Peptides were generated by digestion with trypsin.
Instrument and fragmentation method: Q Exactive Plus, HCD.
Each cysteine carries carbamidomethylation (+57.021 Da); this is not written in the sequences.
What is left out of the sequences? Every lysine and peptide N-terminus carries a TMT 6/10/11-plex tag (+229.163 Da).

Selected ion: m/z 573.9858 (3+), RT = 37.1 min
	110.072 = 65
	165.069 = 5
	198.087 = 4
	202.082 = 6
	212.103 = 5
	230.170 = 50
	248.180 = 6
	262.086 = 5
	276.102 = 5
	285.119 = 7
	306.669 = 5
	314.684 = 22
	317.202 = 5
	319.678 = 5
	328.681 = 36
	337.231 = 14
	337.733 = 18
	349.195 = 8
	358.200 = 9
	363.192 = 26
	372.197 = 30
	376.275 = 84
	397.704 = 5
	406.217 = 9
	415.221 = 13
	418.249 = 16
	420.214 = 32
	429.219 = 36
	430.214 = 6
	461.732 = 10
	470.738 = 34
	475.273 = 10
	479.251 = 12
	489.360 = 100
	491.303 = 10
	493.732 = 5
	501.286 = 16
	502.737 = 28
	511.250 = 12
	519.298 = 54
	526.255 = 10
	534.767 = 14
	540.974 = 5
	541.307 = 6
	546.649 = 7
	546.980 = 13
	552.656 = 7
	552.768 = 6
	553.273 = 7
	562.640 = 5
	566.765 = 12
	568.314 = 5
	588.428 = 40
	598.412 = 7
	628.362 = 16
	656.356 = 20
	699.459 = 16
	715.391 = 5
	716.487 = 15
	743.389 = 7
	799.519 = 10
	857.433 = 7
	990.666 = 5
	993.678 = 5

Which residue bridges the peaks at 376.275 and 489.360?
Observed difference: 113.085. Matching residue: leucine or isoleucine (L/I). Residue mass: 113.084.

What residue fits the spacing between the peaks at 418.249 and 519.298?
A residue mass of 101.048, that of threonine (T), matches the observed gap of 101.049.

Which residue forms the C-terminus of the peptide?
Lysine (K)

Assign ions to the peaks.
110.072 [imm. H], 202.082 [internal-SN], 230.170 [whole tag], 262.086 [internal-NM(ox)], 276.102 [internal-M(ox)Q], 317.202 [b1], 319.678 [b4-H2O^2+], 328.681 [b4^2+], 363.192 [b5-H2O^2+], 372.197 [b5^2+], 376.275 [y1], 418.249 [b2], 420.214 [b6-H2O^2+], 429.219 [b6^2+], 489.360 [y2], 491.303 [a3], 493.732 [b7-H2O^2+], 501.286 [b3-H2O], 502.737 [b7^2+], 519.298 [b3], 552.656 [prec-CH4SO^3+], 566.765 [b8^2+], 568.314 [prec-NH3^3+], 588.428 [y3], 628.362 [a4], 656.356 [b4], 699.459 [y4-NH3], 715.391 [a5], 716.487 [y4], 743.389 [b5], 799.519 [y5-CH4SO], 857.433 [b6]

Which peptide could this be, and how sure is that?
STTHSNM(ox)QVIK
Chance of being right: 99%

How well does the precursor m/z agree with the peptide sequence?
Using the theoretical m/z of 573.9870, one obtains an error of -2.0 ppm.

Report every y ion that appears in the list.
y1, y2, y3 and y4.